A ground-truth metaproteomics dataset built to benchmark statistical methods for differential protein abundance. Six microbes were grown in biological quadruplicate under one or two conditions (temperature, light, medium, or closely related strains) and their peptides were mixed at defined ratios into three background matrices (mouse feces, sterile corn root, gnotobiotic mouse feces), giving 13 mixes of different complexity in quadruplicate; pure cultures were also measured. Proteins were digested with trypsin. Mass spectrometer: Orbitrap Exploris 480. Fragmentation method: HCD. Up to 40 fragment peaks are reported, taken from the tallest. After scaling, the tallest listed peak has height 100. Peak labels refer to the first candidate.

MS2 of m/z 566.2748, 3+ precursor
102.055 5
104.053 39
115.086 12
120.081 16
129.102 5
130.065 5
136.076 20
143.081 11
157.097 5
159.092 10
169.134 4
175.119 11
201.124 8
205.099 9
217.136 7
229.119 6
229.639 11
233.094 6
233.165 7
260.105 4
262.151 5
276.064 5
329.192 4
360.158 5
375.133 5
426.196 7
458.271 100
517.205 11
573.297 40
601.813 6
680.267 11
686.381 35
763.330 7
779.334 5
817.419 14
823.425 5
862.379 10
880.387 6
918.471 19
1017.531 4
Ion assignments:
175.119 y1
262.151 y2
458.271 y4
229.639 y4++
573.297 y5
686.381 y6
817.419 y7
918.471 y8
1017.531 y9
143.081 b2
517.205 b5
680.267 b6
779.334 b7
880.387 b8
862.379 b8-H2O
115.086 a2
201.124 int(VT)
205.099 int(TM-CO)
229.119 int(ID)
233.094 int(TM)
260.105 int(C[Carbamidomethyl]V)
276.064 int(DC[Carbamidomethyl])
360.158 int(MID)
375.133 int(DC[Carbamidomethyl]V)
104.053 M immonium
136.076 Y immonium
Assignment: AADC[Carbamidomethyl]VYVTMIDPVSR
Estimated probability: 99%
PTMs: carbamidomethylation on C4
Molecular formula: C72H117N19O24S2
Calculated mass: 1695.7960 Da
Mass error: +3.9 ppm
Intensity explained: 82%
Backbone bonds with an ion: 10 of 14
Species: Rhizobium johnstonii
Order taken from the database: D3-V5, P12-V13